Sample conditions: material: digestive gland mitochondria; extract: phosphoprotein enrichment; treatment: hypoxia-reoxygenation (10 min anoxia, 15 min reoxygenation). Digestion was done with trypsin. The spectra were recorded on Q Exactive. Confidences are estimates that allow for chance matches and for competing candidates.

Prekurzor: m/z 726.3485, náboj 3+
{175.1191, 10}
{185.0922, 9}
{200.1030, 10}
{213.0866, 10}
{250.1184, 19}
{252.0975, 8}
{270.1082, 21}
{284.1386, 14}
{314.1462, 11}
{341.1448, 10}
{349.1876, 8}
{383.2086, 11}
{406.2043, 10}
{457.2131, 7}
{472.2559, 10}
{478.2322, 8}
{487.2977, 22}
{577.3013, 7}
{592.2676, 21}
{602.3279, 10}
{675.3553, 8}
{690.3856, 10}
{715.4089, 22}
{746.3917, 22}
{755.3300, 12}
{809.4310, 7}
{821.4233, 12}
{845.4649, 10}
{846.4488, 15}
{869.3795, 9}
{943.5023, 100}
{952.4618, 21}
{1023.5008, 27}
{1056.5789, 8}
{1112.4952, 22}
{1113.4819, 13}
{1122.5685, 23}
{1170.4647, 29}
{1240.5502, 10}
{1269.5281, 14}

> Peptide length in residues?
The peptide has 20 residues.

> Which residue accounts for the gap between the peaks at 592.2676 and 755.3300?
For a gap of 163.0624, the match is tyrosine (Y), with residue mass 163.0633.

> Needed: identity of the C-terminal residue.
That is arginine (R).

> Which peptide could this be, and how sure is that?
AQNLPWVVVGDENYGEGSSR 99%

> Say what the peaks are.
y1+ at 175.1191; b2+ at 200.1030; b3+ at 314.1462; PWV internal at 383.2086; y4+ at 406.2043; y6+ at 592.2676; y7+ at 755.3300; b7+ at 809.4310; y8+ at 869.3795; y11+ at 1170.4647; y12+ at 1269.5281
Probably co-isolated: DPGAC[+57.0215]MMLVEMAK (2+, m/z 726.82): b2+ at 213.0866; b3+ at 270.1082; b4+ at 341.1448; y3+ at 349.1876; y4+ at 478.2322; y5+ at 577.3013; y6+ at 690.3856; y7+ at 821.4233; y8+ at 952.4618; y9+ at 1112.4952; y11+ at 1240.5502